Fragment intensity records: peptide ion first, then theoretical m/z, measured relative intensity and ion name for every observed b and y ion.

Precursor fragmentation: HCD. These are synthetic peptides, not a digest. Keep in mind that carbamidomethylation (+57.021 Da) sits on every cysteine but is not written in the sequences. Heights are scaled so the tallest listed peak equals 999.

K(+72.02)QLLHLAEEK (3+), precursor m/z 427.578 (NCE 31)
mz: 147.113 RelativeIntensity: 978 ann: y1, mz: 276.155 RelativeIntensity: 408 ann: y2, mz: 295.163 RelativeIntensity: 90 ann: y5²⁺, mz: 346.708 RelativeIntensity: 395 ann: b5²⁺, mz: 363.693 RelativeIntensity: 680 ann: y6²⁺,
mz: 403.250 RelativeIntensity: 403 ann: b6²⁺, mz: 405.198 RelativeIntensity: 291 ann: y3, mz: 420.235 RelativeIntensity: 310 ann: y7²⁺, mz: 438.769 RelativeIntensity: 96 ann: b7²⁺, mz: 442.266 RelativeIntensity: 741 ann: b3,
mz: 476.235 RelativeIntensity: 999 ann: y4, mz: 476.777 RelativeIntensity: 448 ann: y8²⁺, mz: 503.290 RelativeIntensity: 252 ann: b8²⁺, mz: 540.806 RelativeIntensity: 43 ann: y9²⁺, mz: 555.350 RelativeIntensity: 526 ann: b4,
mz: 589.319 RelativeIntensity: 974 ann: y5, mz: 692.409 RelativeIntensity: 165 ann: b5, mz: 726.378 RelativeIntensity: 687 ann: y6, mz: 839.462 RelativeIntensity: 115 ann: y7, mz: 876.530 RelativeIntensity: 60 ann: b7,
mz: 1005.573 RelativeIntensity: 206 ann: b8

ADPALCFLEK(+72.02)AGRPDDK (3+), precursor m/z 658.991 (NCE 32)
mz: 147.113 RelativeIntensity: 999 ann: y1, mz: 187.071 RelativeIntensity: 283 ann: b2, mz: 189.087 RelativeIntensity: 133 ann: y3²⁺, mz: 262.140 RelativeIntensity: 829 ann: y2, mz: 284.124 RelativeIntensity: 259 ann: b3,
mz: 355.161 RelativeIntensity: 507 ann: b4, mz: 377.167 RelativeIntensity: 46 ann: y3, mz: 474.219 RelativeIntensity: 241 ann: y4, mz: 479.751 RelativeIntensity: 43 ann: y8²⁺, mz: 600.815 RelativeIntensity: 112 ann: y10²⁺,
mz: 609.297 RelativeIntensity: 40 ann: b10²⁺, mz: 644.816 RelativeIntensity: 34 ann: b11²⁺, mz: 673.326 RelativeIntensity: 60 ann: b12²⁺, mz: 674.349 RelativeIntensity: 214 ann: y11²⁺, mz: 687.342 RelativeIntensity: 399 ann: y6,
mz: 758.379 RelativeIntensity: 409 ann: y7, mz: 799.903 RelativeIntensity: 195 ann: b14²⁺, mz: 846.425 RelativeIntensity: 90 ann: y14²⁺, mz: 857.417 RelativeIntensity: 54 ann: b15²⁺, mz: 894.951 RelativeIntensity: 44 ann: y15²⁺,
mz: 958.495 RelativeIntensity: 186 ann: y8, mz: 1087.538 RelativeIntensity: 215 ann: y9, mz: 1200.622 RelativeIntensity: 44 ann: y10, mz: 1347.690 RelativeIntensity: 116 ann: y11

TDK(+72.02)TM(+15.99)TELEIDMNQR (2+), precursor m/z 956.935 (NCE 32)
mz: 175.119 RelativeIntensity: 458 ann: y1, mz: 217.082 RelativeIntensity: 146 ann: b2, mz: 303.178 RelativeIntensity: 155 ann: y2, mz: 417.198 RelativeIntensity: 936 ann: b3, mz: 518.246 RelativeIntensity: 213 ann: b4,
mz: 548.261 RelativeIntensity: 999 ann: y4, mz: 663.288 RelativeIntensity: 842 ann: y5, mz: 665.281 RelativeIntensity: 92 ann: b5, mz: 766.329 RelativeIntensity: 94 ann: b6, mz: 776.372 RelativeIntensity: 378 ann: y6,
mz: 895.371 RelativeIntensity: 130 ann: b7, mz: 905.415 RelativeIntensity: 726 ann: y7, mz: 906.411 RelativeIntensity: 407 ann: y14²⁺, mz: 1008.455 RelativeIntensity: 33 ann: b8, mz: 1018.499 RelativeIntensity: 430 ann: y8,
mz: 1137.498 RelativeIntensity: 27 ann: b9, mz: 1147.541 RelativeIntensity: 205 ann: y9, mz: 1248.589 RelativeIntensity: 435 ann: y10, mz: 1250.582 RelativeIntensity: 147 ann: b10, mz: 1395.624 RelativeIntensity: 219 ann: y11,
mz: 1496.650 RelativeIntensity: 65 ann: b12, mz: 1496.672 RelativeIntensity: 65 ann: y12

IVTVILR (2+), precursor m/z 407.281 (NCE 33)
mz: 175.119 RelativeIntensity: 430 ann: y1, mz: 213.160 RelativeIntensity: 38 ann: b2, mz: 288.203 RelativeIntensity: 234 ann: y2, mz: 314.207 RelativeIntensity: 148 ann: b3, mz: 350.739 RelativeIntensity: 90 ann: y6²⁺,
mz: 401.287 RelativeIntensity: 13 ann: y3, mz: 413.276 RelativeIntensity: 129 ann: b4, mz: 526.360 RelativeIntensity: 13 ann: b5, mz: 601.403 RelativeIntensity: 25 ann: y5, mz: 700.472 RelativeIntensity: 999 ann: y6

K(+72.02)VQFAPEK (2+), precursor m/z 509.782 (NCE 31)
mz: 147.113 RelativeIntensity: 326 ann: y1, mz: 276.155 RelativeIntensity: 81 ann: y2, mz: 300.192 RelativeIntensity: 429 ann: b2, mz: 323.682 RelativeIntensity: 8 ann: b5²⁺, mz: 373.208 RelativeIntensity: 999 ann: y3,
mz: 409.724 RelativeIntensity: 1 ann: y7²⁺, mz: 428.250 RelativeIntensity: 192 ann: b3, mz: 444.245 RelativeIntensity: 320 ann: y4, mz: 575.319 RelativeIntensity: 72 ann: b4, mz: 591.314 RelativeIntensity: 254 ann: y5,
mz: 646.356 RelativeIntensity: 60 ann: b5, mz: 719.372 RelativeIntensity: 656 ann: y6, mz: 818.441 RelativeIntensity: 225 ann: y7, mz: 872.451 RelativeIntensity: 1 ann: b7

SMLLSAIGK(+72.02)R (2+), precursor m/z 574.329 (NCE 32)
mz: 175.119 RelativeIntensity: 181 ann: y1, mz: 219.080 RelativeIntensity: 894 ann: b2, mz: 332.164 RelativeIntensity: 424 ann: b3, mz: 352.208 RelativeIntensity: 9 ann: y6²⁺, mz: 375.235 RelativeIntensity: 58 ann: y2,
mz: 432.257 RelativeIntensity: 287 ann: y3, mz: 445.248 RelativeIntensity: 44 ann: b4, mz: 487.273 RelativeIntensity: 3 ann: b9²⁺, mz: 545.341 RelativeIntensity: 199 ann: y4, mz: 603.317 RelativeIntensity: 15 ann: b6,
mz: 616.378 RelativeIntensity: 315 ann: y5, mz: 703.410 RelativeIntensity: 999 ann: y6, mz: 716.401 RelativeIntensity: 4 ann: b7, mz: 816.494 RelativeIntensity: 551 ann: y7, mz: 929.578 RelativeIntensity: 319 ann: y8,
mz: 1060.618 RelativeIntensity: 6 ann: y9

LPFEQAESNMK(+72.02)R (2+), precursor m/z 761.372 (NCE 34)
mz: 175.119 RelativeIntensity: 999 ann: y1, mz: 211.144 RelativeIntensity: 306 ann: b2, mz: 358.213 RelativeIntensity: 125 ann: b3, mz: 375.235 RelativeIntensity: 47 ann: y2, mz: 487.255 RelativeIntensity: 141 ann: b4,
mz: 506.276 RelativeIntensity: 50 ann: y3, mz: 620.318 RelativeIntensity: 77 ann: y4, mz: 704.830 RelativeIntensity: 290 ann: y11²⁺, mz: 707.350 RelativeIntensity: 430 ann: y5, mz: 836.393 RelativeIntensity: 490 ann: y6,
mz: 907.430 RelativeIntensity: 718 ann: y7, mz: 1035.489 RelativeIntensity: 665 ann: y8, mz: 1147.509 RelativeIntensity: 84 ann: b10, mz: 1164.531 RelativeIntensity: 738 ann: y9, mz: 1311.600 RelativeIntensity: 746 ann: y10,
mz: 1408.653 RelativeIntensity: 193 ann: y11

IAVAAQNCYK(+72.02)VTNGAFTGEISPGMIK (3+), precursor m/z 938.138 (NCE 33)
mz: 147.113 RelativeIntensity: 196 ann: y1, mz: 185.128 RelativeIntensity: 410 ann: b2, mz: 260.197 RelativeIntensity: 170 ann: y2, mz: 273.159 RelativeIntensity: 21 ann: y5²⁺, mz: 284.197 RelativeIntensity: 206 ann: b3,
mz: 355.234 RelativeIntensity: 96 ann: b4, mz: 391.237 RelativeIntensity: 109 ann: y3, mz: 426.271 RelativeIntensity: 63 ann: b5, mz: 448.259 RelativeIntensity: 71 ann: y4, mz: 545.312 RelativeIntensity: 999 ann: y5,
mz: 554.330 RelativeIntensity: 88 ann: b6, mz: 632.344 RelativeIntensity: 525 ann: y6, mz: 668.373 RelativeIntensity: 60 ann: b7, mz: 745.428 RelativeIntensity: 214 ann: y7, mz: 931.492 RelativeIntensity: 492 ann: y9,
mz: 1032.539 RelativeIntensity: 381 ann: y10, mz: 1179.608 RelativeIntensity: 304 ann: y11, mz: 1183.078 RelativeIntensity: 58 ann: b22²⁺, mz: 1250.645 RelativeIntensity: 85 ann: y12, mz: 1307.666 RelativeIntensity: 102 ann: y13,
mz: 1421.709 RelativeIntensity: 45 ann: y14, mz: 1522.757 RelativeIntensity: 67 ann: y15, mz: 1562.763 RelativeIntensity: 60 ann: b14

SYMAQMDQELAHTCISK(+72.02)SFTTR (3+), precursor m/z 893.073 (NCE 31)
mz: 175.119 RelativeIntensity: 417 ann: y1, mz: 251.103 RelativeIntensity: 999 ann: b2, mz: 276.167 RelativeIntensity: 54 ann: y2, mz: 382.143 RelativeIntensity: 300 ann: b3, mz: 453.180 RelativeIntensity: 84 ann: b4,
mz: 581.239 RelativeIntensity: 48 ann: b5, mz: 611.315 RelativeIntensity: 127 ann: y5, mz: 753.821 RelativeIntensity: 39 ann: b13²⁺, mz: 811.431 RelativeIntensity: 48 ann: y6, mz: 898.463 RelativeIntensity: 93 ann: y7,
mz: 1033.953 RelativeIntensity: 36 ann: b17²⁺, mz: 1077.469 RelativeIntensity: 25 ann: b18²⁺, mz: 1113.020 RelativeIntensity: 41 ann: y18²⁺, mz: 1151.003 RelativeIntensity: 42 ann: b19²⁺, mz: 1171.578 RelativeIntensity: 14 ann: y9,
mz: 1197.491 RelativeIntensity: 12 ann: b10, mz: 1272.625 RelativeIntensity: 68 ann: y10, mz: 1506.635 RelativeIntensity: 11 ann: b13

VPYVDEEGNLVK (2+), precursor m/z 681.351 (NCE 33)
mz: 147.113 RelativeIntensity: 261 ann: y1, mz: 197.128 RelativeIntensity: 357 ann: b2, mz: 246.181 RelativeIntensity: 93 ann: y2, mz: 359.265 RelativeIntensity: 59 ann: y3, mz: 360.192 RelativeIntensity: 356 ann: b3,
mz: 459.260 RelativeIntensity: 62 ann: b4, mz: 473.308 RelativeIntensity: 45 ann: y4, mz: 530.330 RelativeIntensity: 183 ann: y5, mz: 574.287 RelativeIntensity: 19 ann: b5, mz: 631.817 RelativeIntensity: 707 ann: y11²⁺,
mz: 659.372 RelativeIntensity: 176 ann: y6, mz: 703.330 RelativeIntensity: 26 ann: b6, mz: 788.415 RelativeIntensity: 246 ann: y7, mz: 832.372 RelativeIntensity: 32 ann: b7, mz: 889.394 RelativeIntensity: 31 ann: b8,
mz: 903.442 RelativeIntensity: 817 ann: y8, mz: 1002.510 RelativeIntensity: 999 ann: y9, mz: 1116.521 RelativeIntensity: 79 ann: b10, mz: 1165.573 RelativeIntensity: 785 ann: y10, mz: 1262.626 RelativeIntensity: 176 ann: y11

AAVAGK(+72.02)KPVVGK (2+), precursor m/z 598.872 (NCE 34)
mz: 143.081 RelativeIntensity: 387 ann: b2, mz: 147.113 RelativeIntensity: 427 ann: y1, mz: 204.134 RelativeIntensity: 823 ann: y2, mz: 242.150 RelativeIntensity: 689 ann: b3, mz: 303.203 RelativeIntensity: 500 ann: y3,
mz: 313.187 RelativeIntensity: 167 ann: b4, mz: 314.213 RelativeIntensity: 148 ann: y6²⁺, mz: 442.782 RelativeIntensity: 220 ann: y8²⁺, mz: 478.300 RelativeIntensity: 749 ann: y9²⁺, mz: 499.324 RelativeIntensity: 999 ann: y5,
mz: 527.835 RelativeIntensity: 435 ann: y10²⁺, mz: 563.353 RelativeIntensity: 243 ann: y11²⁺, mz: 570.325 RelativeIntensity: 143 ann: b6, mz: 627.419 RelativeIntensity: 200 ann: y6, mz: 884.556 RelativeIntensity: 955 ann: y8,
mz: 894.541 RelativeIntensity: 176 ann: b9, mz: 955.594 RelativeIntensity: 891 ann: y9

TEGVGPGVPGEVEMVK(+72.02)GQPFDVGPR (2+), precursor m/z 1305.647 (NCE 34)
mz: 175.119 RelativeIntensity: 191 ann: y1, mz: 231.098 RelativeIntensity: 141 ann: b2, mz: 272.172 RelativeIntensity: 58 ann: y2, mz: 288.119 RelativeIntensity: 113 ann: b3, mz: 329.193 RelativeIntensity: 151 ann: y3,
mz: 428.262 RelativeIntensity: 930 ann: y4, mz: 444.209 RelativeIntensity: 66 ann: b5, mz: 541.262 RelativeIntensity: 60 ann: b6, mz: 543.289 RelativeIntensity: 64 ann: y5, mz: 787.410 RelativeIntensity: 547 ann: y7,
mz: 915.468 RelativeIntensity: 57 ann: y8, mz: 972.490 RelativeIntensity: 434 ann: y9, mz: 1172.606 RelativeIntensity: 402 ann: y10, mz: 1271.674 RelativeIntensity: 190 ann: y11, mz: 1402.715 RelativeIntensity: 143 ann: y12,
mz: 1531.757 RelativeIntensity: 317 ann: y13, mz: 1630.826 RelativeIntensity: 127 ann: y14, mz: 1913.943 RelativeIntensity: 999 ann: y17